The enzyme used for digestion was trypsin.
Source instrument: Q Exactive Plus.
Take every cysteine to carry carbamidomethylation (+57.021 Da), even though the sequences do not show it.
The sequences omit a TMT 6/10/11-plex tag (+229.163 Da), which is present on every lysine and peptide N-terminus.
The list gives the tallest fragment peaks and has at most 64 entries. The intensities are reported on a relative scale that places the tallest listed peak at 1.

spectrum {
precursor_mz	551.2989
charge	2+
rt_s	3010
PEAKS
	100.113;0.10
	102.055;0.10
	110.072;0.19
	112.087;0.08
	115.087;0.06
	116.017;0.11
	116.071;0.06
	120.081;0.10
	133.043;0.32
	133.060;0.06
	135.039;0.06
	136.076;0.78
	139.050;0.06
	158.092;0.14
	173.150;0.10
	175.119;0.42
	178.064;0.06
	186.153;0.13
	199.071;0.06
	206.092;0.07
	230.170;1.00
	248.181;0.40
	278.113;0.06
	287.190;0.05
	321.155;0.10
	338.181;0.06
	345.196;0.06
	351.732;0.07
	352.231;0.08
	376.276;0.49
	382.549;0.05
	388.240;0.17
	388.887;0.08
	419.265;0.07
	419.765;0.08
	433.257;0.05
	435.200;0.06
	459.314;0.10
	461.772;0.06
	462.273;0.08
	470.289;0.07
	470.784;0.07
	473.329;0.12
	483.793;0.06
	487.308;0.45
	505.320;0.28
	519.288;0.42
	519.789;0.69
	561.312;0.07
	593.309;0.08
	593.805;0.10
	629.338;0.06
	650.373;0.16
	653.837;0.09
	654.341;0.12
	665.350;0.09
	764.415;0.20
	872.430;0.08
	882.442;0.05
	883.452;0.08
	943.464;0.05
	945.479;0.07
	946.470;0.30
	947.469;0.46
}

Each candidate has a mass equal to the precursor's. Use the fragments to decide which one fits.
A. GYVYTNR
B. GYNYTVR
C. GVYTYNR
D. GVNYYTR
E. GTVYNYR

E, which is GTVYNYR.

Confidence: 99%
Fragment matches: 112.087 [imm. R-NH3], 136.076 [imm. Y], 158.092 [y1-NH3], 175.119 [y1], 230.170 [tag ion], 287.190 [b1], 321.155 [y2-NH3], 338.181 [y2], 388.240 [b2], 435.200 [y3-NH3], 459.314 [a3], 487.308 [b3], 650.373 [b4], 764.415 [b5]